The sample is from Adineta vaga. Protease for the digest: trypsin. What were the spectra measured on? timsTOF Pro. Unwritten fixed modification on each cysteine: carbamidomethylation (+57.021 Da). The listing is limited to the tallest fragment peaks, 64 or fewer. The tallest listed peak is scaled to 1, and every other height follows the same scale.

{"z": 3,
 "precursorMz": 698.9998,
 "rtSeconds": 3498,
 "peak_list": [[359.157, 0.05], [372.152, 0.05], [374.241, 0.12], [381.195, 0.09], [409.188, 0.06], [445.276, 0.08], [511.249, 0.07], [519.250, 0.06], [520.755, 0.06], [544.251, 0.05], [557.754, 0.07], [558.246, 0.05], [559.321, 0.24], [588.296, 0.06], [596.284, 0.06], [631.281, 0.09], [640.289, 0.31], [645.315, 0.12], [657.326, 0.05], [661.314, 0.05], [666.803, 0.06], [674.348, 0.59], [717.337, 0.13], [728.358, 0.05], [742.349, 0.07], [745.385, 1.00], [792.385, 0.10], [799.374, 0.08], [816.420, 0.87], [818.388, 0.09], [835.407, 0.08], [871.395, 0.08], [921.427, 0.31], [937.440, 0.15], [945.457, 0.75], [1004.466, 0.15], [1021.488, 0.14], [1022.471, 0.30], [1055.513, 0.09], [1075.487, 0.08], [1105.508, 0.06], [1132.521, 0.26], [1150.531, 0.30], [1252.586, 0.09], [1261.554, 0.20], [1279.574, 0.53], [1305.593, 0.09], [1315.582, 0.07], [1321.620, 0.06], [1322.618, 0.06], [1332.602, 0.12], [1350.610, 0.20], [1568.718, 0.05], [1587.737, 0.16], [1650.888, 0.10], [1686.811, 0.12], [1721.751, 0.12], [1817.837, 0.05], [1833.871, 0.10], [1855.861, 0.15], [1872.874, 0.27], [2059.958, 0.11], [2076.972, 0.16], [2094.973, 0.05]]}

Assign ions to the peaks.
* 359.157 = int(ETQ)
* 372.152 = int(AADN)
* 374.241 = y(3)
* 381.195 = a(4)
* 409.188 = b(4)
* 445.276 = y(4)
* 559.321 = y(5)
* 631.281 = b(11)-H2O^2+
* 640.289 = b(11)^2+
* 645.315 = b(6)
* 657.326 = y(6)-NH3
* 666.803 = b(12)-H2O^2+
* 674.348 = y(6)
* 717.337 = y(13)-NH3^2+
* 728.358 = y(7)-NH3
* 745.385 = y(7)
* 792.385 = b(7)
* 816.420 = y(8)
* 921.427 = b(8)
* 937.440 = y(17)-NH3^2+
* 945.457 = y(9)
* 1004.466 = b(9)-H2O
* 1022.471 = b(9)
* 1055.513 = y(10)-H2O
* 1132.521 = b(10)-H2O
* 1150.531 = b(10)
* 1261.554 = b(11)-H2O
* 1279.574 = b(11)
* 1322.618 = a(12)
* 1332.602 = b(12)-H2O
* 1350.610 = b(12)
* 1587.737 = y(14)
* 1686.811 = y(15)
* 1721.751 = b(16)
* 1833.871 = y(16)
* 1872.874 = y(17)-H2O

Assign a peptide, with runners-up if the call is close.
* GFGFVHFETQEAADNAINK (secure, 99%)

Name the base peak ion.
m/z 745.385 is labelled y(7), which refers to the last 7 residues (ADNAINK), charge 1+.

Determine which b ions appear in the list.
b4, b6, b7, b8, b9, b10, b11, b12 and b16.

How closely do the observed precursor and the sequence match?
That is an error of -1.5 ppm, since the calculated m/z is 699.0008.

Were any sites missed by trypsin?
Missed sites: 0.